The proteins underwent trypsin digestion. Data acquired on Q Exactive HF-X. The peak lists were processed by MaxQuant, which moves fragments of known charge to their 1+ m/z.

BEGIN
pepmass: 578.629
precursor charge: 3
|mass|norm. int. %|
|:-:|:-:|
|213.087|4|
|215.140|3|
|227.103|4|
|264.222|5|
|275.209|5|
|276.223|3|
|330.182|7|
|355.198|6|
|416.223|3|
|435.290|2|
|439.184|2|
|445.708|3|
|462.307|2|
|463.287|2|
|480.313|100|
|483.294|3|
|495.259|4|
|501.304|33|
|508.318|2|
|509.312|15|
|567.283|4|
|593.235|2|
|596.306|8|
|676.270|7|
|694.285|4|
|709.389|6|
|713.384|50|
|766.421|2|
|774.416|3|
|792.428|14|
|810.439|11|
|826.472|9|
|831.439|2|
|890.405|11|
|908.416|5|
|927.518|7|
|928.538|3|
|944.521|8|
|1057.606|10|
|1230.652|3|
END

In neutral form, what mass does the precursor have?
1732.865 Da, found by subtracting 1.00728 from the m/z and multiplying the difference by 3.

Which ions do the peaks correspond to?
- internal PD, 213.09
- internal TL, 215.14
- internal PE, 227.10
- y2, 275.21
- b7-H3PO4++, 355.20
- internal PDPE, 439.18
- b8-H2O++, 445.71
- y4-H2O, 483.29
- b5-H3PO4, 495.26
- y4, 501.30
- internal PDPEK, 567.28
- b5, 593.24
- b6-H3PO4, 596.31
- b6-H2O, 676.27
- b6, 694.29
- b7-H3PO4, 709.39
- y6, 713.38
- b8-H3PO4, 810.44
- y7, 826.47
- b8-H2O, 890.41
- b8, 908.42
- y8, 927.52

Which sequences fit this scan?
KS[+79.9663]APETLTLPDPEKK 98%